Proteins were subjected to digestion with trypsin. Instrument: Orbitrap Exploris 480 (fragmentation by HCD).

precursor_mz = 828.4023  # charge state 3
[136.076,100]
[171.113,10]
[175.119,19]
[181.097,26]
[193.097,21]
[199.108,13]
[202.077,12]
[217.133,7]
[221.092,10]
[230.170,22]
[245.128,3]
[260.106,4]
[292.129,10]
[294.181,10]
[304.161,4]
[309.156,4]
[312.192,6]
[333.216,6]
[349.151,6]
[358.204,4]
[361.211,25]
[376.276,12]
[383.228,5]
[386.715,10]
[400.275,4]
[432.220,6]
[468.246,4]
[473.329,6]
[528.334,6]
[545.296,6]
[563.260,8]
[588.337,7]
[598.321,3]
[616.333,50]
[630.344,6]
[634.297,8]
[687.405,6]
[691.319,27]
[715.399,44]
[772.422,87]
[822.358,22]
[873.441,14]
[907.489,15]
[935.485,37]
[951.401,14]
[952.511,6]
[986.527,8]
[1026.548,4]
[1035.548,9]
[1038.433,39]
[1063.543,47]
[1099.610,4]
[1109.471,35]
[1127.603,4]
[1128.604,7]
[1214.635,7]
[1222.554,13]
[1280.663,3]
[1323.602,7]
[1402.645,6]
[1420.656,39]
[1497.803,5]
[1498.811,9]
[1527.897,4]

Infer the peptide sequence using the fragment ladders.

The precursor m/z of 828.4023 at charge 3+ translates to a neutral mass of 2482.185 Da.

In the y series, reading runs from the C-terminus and begins at water plus a proton (19.018):
y1 175.119: +156.101 = R
y2 304.161: +129.042 = E
y3 432.220: +128.059 = Q
y4 563.260: +131.040 = M
y5 634.297: +71.037 = A
y6 691.319: +57.022 = G
y7 822.358: +131.039 = M
y8 951.401: +129.043 = E
y9 1038.433: +87.032 = S
y10 1109.471: +71.038 = A
y11 1222.554: +113.083 = L/I
y12 1323.602: +101.048 = T
y13 1420.656: +97.054 = P
Remainder from the last y ion to MH+: 1062.54 = an unread stretch

b series, read from the N-terminus, starting from a proton (1.007):
b1 361.211: +360.204 = M with the terminal +229.16
b3 545.296: +184.085 = tentatively P + S, order unknown
b4 616.333: +71.037 = A
b5 715.399: +99.066 = V
b6 772.422: +57.023 = G
b7 935.485: +163.063 = Y
b8 1063.543: +128.058 = Q

Together the steps give [+229.1629]-M<gap 184.085>AVGYQPTLASEMGAMQER, with each open stretch written as its mass. Read L as L or I.

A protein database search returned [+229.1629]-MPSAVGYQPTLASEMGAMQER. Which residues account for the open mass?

184.085: PS, 184.085 by calculation
The whole peptide comes to 2482.186 Da, against 2482.185 measured.

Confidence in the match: 99%
Ions assigned: 175.119 [y1+]; 304.161 [y2+]; 432.220 [y3+]; 563.260 [y4+]; 634.297 [y5+]; 691.319 [y6+]; 822.358 [y7+]; 951.401 [y8+]; 1038.433 [y9+]; 1109.471 [y10+]; 1222.554 [y11+]; 1323.602 [y12+]; 1420.656 [y13+]; 361.211 [b1+]; 545.296 [b3+]; 616.333 [b4+]; 715.399 [b5+]; 772.422 [b6+]; 935.485 [b7+]; 1063.543 [b8+]; 1402.645 [y13-H2O+]; 598.321 [b4-H2O+]; 333.216 [a1+]; 588.337 [a4+]; 687.405 [a5+]; 907.489 [a7+]; 1035.548 [a8+]; 171.113 [internal AV]; 181.097 [internal PT-H2O]; 193.097 [internal GY-CO]; 199.108 [internal PT]; 221.092 [internal GY]; 260.106 [internal MQ]; 292.129 [internal YQ]; 294.181 [internal PTL-H2O]; 312.192 [internal PTL]; 349.151 [internal GYQ]; 383.228 [internal PTLA]; 136.076 [Y immonium]; 230.170 [intact tag]